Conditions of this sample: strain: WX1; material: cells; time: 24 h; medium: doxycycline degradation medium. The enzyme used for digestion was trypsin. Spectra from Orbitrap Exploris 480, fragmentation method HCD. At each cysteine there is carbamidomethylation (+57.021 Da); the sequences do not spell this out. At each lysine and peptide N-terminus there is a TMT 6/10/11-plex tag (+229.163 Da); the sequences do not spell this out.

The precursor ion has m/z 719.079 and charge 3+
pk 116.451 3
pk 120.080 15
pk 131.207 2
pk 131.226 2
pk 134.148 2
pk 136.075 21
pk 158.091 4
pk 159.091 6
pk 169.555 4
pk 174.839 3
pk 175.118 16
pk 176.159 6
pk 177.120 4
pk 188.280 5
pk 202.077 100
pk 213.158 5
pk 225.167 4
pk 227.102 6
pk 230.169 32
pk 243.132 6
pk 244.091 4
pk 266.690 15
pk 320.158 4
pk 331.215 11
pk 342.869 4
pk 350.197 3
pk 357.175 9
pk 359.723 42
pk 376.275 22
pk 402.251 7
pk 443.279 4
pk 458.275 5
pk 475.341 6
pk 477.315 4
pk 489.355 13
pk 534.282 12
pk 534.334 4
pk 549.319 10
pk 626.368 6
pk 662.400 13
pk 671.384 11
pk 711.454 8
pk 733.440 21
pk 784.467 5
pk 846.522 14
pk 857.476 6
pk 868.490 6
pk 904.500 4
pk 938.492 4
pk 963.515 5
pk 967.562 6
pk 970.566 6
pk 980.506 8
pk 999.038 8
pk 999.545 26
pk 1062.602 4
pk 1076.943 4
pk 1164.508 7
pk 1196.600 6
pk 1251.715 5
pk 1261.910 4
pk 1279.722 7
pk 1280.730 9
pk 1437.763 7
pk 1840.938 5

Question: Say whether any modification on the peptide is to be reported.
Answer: The answer is no.

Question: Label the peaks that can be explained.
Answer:
175.118 y1
266.690 y2^2+
359.723 y4^2+
904.500 y6
534.282 y7^2+
1196.600 y8
331.215 b1
402.251 b2
549.319 b3
662.400 b4
733.440 b5
846.522 b6
1251.715 b9
1437.763 b11
158.091 y1-NH3
244.091 ADG internal
120.080 imm(F)
136.075 imm(Y)
230.169 intact tag

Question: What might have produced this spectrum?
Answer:
* TAFIALLEYADGEKR: 0.99

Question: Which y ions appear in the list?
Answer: y1, y2, y4, y6, y7 and y8.

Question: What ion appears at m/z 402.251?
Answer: The ion b2 accounts for m/z 402.251: the first 2 residues (TA), charge 1+.

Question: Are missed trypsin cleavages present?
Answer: 1; cleavage was missed after K14.